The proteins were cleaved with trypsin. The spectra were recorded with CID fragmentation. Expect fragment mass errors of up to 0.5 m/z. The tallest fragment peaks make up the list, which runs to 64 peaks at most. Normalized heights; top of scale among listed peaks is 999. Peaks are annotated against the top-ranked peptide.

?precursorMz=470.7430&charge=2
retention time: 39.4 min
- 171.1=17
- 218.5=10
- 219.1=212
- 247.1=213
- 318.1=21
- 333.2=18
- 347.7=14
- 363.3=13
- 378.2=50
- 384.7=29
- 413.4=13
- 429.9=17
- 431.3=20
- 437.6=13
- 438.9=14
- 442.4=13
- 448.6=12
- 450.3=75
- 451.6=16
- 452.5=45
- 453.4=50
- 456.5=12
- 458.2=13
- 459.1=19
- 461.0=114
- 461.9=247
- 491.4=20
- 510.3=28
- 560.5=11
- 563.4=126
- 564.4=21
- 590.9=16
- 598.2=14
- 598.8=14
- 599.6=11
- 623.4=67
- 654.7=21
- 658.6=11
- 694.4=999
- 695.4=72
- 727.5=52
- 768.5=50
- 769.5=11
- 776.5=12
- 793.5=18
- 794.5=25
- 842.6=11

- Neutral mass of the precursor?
  Result 939.471 Da; calc: (m/z − 1.00728) × 2.

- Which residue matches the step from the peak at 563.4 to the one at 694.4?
  The observed gap, 131.0, agrees with the residue mass of methionine (M), 131.0.

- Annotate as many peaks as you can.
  [(219.1, "a2"), (247.1, "b2"), (378.2, "b3"), (450.3, "y4"), (461.9, "precursor-H2O²⁺"), (491.4, "b4"), (563.4, "y5"), (564.4, "y5 13C"), (694.4, "y6"), (695.4, "y6 13C"), (794.5, "b7")]

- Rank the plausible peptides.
  1) FVMISTDK 99%

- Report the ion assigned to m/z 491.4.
  The peak at m/z 491.4 is the ion b4, which here means the first 4 residues (FVMI), charge 1+.

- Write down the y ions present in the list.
  y4, y5 and y6.

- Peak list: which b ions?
  b2, b3, b4 and b7.